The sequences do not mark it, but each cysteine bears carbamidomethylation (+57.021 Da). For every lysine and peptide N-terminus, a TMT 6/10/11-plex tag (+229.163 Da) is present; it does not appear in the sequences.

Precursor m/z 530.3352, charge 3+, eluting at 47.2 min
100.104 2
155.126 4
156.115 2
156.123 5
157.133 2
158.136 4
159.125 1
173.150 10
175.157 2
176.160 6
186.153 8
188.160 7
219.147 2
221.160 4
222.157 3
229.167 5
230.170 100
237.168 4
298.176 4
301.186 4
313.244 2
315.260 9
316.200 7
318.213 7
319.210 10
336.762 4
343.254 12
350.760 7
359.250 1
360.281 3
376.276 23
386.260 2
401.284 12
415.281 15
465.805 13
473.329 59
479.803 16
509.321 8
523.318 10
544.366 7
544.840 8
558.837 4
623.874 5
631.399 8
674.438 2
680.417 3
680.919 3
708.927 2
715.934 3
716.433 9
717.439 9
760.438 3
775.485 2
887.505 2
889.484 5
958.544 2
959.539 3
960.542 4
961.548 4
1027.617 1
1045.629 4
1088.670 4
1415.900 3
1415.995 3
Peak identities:
376.276,y1 +K
473.329,y2 +P
237.168,y2^2
544.366,y3 +A
631.399,y4 +S
316.200,y4^2
760.438,y5 +E
889.484,y6 +E
623.874,y7^2 +K
343.254,b1 +L
350.760,b2^2 +K
415.281,b3^2 +E
479.803,b4^2 +E
1045.629,b5 +S
523.318,b5^2
558.837,b6^2 +A
359.250,y1-17
1027.617,b5-18
315.260,a1
230.170,tag ion
Peptide candidates:
1. LKEESAPK	0.99
Mods: only the fixed ones | Precursor error: +2.1 ppm | Explained intensity: 60%

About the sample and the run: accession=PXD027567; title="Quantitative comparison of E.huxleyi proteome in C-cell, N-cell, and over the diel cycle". Taxonomy: Emiliania huxleyi. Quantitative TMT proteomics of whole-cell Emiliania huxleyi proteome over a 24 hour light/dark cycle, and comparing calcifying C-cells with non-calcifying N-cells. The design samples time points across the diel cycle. Protease: trypsin. The spectra come from Q Exactive HF, and fragmentation was by HCD.